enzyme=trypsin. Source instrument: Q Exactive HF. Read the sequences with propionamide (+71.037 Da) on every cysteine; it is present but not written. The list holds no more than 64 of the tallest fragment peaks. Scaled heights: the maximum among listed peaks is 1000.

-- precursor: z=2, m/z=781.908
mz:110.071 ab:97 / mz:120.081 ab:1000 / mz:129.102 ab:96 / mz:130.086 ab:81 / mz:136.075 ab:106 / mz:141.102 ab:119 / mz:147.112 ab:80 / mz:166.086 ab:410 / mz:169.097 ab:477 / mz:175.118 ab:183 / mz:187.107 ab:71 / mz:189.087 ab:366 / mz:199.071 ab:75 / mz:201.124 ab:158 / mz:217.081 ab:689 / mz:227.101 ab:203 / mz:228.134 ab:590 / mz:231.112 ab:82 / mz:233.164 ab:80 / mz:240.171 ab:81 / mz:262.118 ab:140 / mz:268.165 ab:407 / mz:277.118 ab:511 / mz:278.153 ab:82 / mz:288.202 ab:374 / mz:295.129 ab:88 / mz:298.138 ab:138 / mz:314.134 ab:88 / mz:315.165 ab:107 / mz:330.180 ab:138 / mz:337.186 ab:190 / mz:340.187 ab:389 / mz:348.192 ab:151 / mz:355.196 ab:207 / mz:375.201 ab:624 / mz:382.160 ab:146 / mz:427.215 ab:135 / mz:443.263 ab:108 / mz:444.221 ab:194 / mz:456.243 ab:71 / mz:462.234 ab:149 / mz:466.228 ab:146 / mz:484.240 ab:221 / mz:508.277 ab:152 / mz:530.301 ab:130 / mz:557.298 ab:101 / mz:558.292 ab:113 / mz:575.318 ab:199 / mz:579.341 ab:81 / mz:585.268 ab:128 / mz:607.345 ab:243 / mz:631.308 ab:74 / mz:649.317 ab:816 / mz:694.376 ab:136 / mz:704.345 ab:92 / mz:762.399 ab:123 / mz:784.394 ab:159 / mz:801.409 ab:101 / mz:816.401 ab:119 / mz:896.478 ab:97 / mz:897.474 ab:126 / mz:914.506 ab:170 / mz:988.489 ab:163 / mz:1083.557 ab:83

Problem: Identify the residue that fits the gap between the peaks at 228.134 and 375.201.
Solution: The spacing comes out at 147.067. That corresponds to phenylalanine (F), residue mass 147.068.

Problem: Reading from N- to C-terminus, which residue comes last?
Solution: Phenylalanine, symbol F.

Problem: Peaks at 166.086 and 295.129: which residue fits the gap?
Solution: The gap equals 129.043 and corresponds to glutamate (E), which has a residue mass of 129.043.

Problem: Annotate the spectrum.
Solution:
mz,ion
166.086,y1 +F
295.129,y2 +E
382.160,y3 +S
649.317,y6 +PAV
762.399,y7 +L
988.489,y9 +PE
228.134,b2 +LN
375.201,b3 +F
575.318,b5 +LS
801.409,b7 +PE
914.506,b8 +L
277.118,y2-H2O
631.308,y6-H2O
558.292,b5-NH3
784.394,b7-NH3
896.478,b8-H2O
897.474,b8-NH3
141.102,int PA-CO
169.097,int PA
187.107,int VS
189.087,int SE-CO
199.071,int SE-H2O
201.124,int LS
217.081,int SE
227.101,int PE
262.118,int NF
268.165,int PAV
314.134,int SPE
330.180,int FLS-H2O
340.187,int PEL
348.192,int FLS
355.196,int PAVS
427.215,int LSPE
462.234,int NFLS
484.240,int PAVSE
508.277,int PELPA
607.345,int PELPAV
120.081,imm. F

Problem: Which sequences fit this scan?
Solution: LNFLSPELPAVSEF
Confidence: fairly high, 95%

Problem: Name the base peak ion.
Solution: m/z 120.081 is imm. F: the immonium ion of phenylalanine.